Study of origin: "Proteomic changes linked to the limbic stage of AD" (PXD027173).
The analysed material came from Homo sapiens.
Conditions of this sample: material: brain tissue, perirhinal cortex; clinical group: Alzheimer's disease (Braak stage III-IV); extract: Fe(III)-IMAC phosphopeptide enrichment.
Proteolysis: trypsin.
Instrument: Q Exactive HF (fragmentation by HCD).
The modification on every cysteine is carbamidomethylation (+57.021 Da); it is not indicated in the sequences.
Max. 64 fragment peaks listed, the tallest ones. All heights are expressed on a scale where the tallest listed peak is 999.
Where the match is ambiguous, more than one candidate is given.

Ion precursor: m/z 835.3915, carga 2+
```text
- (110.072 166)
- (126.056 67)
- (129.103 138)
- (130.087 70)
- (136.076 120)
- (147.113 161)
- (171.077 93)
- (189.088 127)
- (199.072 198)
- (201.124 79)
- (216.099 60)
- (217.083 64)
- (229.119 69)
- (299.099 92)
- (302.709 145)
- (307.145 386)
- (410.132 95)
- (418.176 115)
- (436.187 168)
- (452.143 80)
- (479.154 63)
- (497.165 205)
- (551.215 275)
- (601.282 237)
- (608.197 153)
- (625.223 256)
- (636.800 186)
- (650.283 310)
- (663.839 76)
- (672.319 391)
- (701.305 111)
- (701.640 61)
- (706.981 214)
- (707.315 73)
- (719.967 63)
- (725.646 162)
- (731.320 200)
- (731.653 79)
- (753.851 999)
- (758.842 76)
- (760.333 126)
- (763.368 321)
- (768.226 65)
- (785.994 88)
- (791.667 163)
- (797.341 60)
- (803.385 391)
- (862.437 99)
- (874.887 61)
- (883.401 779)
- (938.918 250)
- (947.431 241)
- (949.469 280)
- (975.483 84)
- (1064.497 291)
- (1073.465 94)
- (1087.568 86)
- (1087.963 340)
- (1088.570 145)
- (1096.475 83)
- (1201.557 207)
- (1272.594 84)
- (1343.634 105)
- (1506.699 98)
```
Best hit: VEQQLS[Phospho]DLDTSVQK
Confidence in the match: very low
Also possible: VEQQLSDLDTS[Phospho]VQK (very low); VEQQLSDLDT[Phospho]SVQK (very low)
Neutral mass: 1668.768 Da
Fragment ions for the first candidate: 129.10 -> y1-H2O, 130.09 -> y1-NH3, 147.11 -> y1, 201.12 -> a2, 229.12 -> b2, 1087.57 -> y10-H3PO4